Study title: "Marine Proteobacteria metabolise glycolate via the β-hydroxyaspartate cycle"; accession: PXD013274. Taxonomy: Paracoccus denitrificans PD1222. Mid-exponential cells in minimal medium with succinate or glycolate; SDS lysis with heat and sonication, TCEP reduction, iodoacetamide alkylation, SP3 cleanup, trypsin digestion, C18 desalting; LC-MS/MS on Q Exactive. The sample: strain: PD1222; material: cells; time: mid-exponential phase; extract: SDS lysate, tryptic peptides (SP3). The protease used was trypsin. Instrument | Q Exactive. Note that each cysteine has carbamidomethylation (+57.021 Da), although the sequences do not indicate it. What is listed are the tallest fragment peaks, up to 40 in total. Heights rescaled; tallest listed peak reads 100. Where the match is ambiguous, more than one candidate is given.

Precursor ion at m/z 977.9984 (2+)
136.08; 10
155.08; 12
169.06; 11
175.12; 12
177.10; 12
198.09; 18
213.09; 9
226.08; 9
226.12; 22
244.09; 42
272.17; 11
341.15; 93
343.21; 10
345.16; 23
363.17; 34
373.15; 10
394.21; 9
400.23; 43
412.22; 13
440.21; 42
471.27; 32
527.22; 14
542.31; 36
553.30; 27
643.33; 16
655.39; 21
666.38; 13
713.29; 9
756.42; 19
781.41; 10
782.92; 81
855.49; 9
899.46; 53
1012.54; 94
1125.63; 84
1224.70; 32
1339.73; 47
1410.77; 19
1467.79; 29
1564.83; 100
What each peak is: 175.12 [y1 +R] | 343.21 [y3 +PA] | 400.23 [y4 +G] | 471.27 [y5 +A] | 542.31 [y6 +A] | 655.39 [y7 +L] | 899.46 [y9 +DE] | 1012.54 [y10 +L] | 1125.63 [y11 +I] | 1224.70 [y12 +V] | 1339.73 [y13 +D] | 1410.77 [y14 +A] | 1467.79 [y15 +G] | 1564.83 [y16 +P] | 782.92 [y16^2] | 244.09 [b3 +EGG] | 169.06 [b2-18] | 226.08 [b3-18] | 373.15 [b4-18] | 527.22 [b6-18] | 713.29 [b8-18] | 155.08 [internal-PG] | 226.12 [internal-PGA] | 341.15 [internal-PGAD] | 440.21 [internal-PGADV] | 553.30 [internal-PGADVI]
Candidate sequences:
- EGGFPGADVILDELAAGPAR (secure, 99%)
PTMs: none | Molecular formula: C86H135N23O29 | Theoretical neutral mass: 1953.9796 Da | Cleavages seen: 15 of 19 | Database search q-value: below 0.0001 | Protein's organism: Paracoccus denitrificans | Measured neutral mass: 1953.982 Da | Residues whose order the peaks leave open: E1-G3, D12-E13, P18-A19